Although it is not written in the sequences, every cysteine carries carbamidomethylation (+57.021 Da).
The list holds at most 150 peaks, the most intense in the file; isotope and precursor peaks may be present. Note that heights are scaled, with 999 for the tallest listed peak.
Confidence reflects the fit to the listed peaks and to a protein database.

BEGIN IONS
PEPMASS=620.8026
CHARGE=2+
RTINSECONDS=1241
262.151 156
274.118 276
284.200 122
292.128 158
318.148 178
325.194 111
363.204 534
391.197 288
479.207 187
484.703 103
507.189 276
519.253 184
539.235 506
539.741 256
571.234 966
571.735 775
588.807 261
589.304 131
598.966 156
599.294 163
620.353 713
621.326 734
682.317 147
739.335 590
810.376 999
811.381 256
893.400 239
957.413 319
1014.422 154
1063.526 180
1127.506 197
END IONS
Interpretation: LGLM(ox)AGYQESR
Estimated confidence: 0.99
Modifications: oxidation on M4 | Chemical formula: C52H85N15O18S | Share of listed intensity explained: 42% | Bond coverage: 8 of 10 | Neutral mass: 1239.591 Da | Residues whose order the peaks leave open: G2-L3, S10-R11
Annotated peaks: 262.15: y2+ | 284.20: b3+ | 292.13: int(YQ) | 318.15: int(GLM(ox)) | 391.20: y3+ | 479.21: y8++ | 519.25: y4+ | 588.81: p-CH4SO++ | 589.30: p-CH4SO++ iso1 | 682.32: y5+ | 739.34: y6+ | 810.38: y7+ | 811.38: y7+ iso1 | 957.41: y8+ | 1063.53: y10-CH4SO+ | 1127.51: y10+

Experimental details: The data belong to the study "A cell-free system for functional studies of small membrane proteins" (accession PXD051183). The analysed material came from Escherichia coli. Experimental condition: extract: anti-FLAG magnetic bead pull-down. Cleaved with trypsin. Instrument = Orbitrap Exploris 480.